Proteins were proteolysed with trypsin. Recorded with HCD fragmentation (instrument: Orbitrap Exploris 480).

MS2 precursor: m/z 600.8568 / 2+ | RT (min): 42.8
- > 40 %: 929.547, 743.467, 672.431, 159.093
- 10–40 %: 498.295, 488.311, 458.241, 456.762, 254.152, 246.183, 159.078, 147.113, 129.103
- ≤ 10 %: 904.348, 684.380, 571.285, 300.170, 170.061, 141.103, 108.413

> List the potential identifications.
ASIWAALELVK (99%)

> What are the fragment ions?
147.113 (y1), 246.183 (y2), 488.311 (y4), 672.431 (y6), 743.467 (y7), 929.547 (y8), 159.078 (b2), 458.241 (b4), 129.103 (y1-H2O), 456.762 (y8-NH3++), 254.152 (b3-H2O), 300.170 (IW internal), 159.093 (immonium W)